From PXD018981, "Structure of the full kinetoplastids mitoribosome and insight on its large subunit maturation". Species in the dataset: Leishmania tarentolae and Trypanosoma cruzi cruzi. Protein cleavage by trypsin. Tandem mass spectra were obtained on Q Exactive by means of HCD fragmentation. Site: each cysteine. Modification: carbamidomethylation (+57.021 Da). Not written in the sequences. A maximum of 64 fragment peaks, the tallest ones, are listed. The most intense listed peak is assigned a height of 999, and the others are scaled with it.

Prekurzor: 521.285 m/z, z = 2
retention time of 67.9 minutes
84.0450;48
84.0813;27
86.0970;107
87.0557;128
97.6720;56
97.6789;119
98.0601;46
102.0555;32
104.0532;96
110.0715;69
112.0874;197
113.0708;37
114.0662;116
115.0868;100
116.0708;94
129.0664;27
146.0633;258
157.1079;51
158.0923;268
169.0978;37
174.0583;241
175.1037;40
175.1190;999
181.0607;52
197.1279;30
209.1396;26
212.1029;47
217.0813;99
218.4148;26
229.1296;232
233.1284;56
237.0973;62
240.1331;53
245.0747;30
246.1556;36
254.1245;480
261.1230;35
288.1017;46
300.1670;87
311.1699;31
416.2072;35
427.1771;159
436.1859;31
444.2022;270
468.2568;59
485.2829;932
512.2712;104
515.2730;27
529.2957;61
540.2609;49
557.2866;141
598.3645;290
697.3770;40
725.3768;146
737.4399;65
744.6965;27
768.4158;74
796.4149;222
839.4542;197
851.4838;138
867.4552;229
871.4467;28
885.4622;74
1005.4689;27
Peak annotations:
175.12: y1
246.16: y2
485.28: y5
598.36: y6
174.06: b1
288.10: b2
444.20: b3
557.29: b4
725.38: b6
796.41: b7
867.46: b8
157.11: y1-18
158.09: y1-17
229.13: y2-17
300.17: y3-17
468.26: y5-17
737.44: y7-17
851.48: y8-17
427.18: b3-17
540.26: b4-17
146.06: a1
416.21: a3
529.30: a4
697.38: a6
768.42: a7
839.45: a8
169.10: internal-PA
240.13: internal-PAA
311.17: internal-PAAA
86.10: immonium L/I
87.06: immonium N
104.05: immonium M
112.09: immonium R-17
Top hit: [+42.0106]-MNRIPAAAR
Confidence: confident
Molecular formula: C43H76N16O12S
Intensity explained: 74%
Backbone bonds with an ion: 7 of 8
Source protein: Mitochondrial ribosomal protein S18 (LtaPh_3623400, A0A640KWC9)
Residues: 1-9
Species: Leishmania tarentolae
Observed mass: 1040.555 Da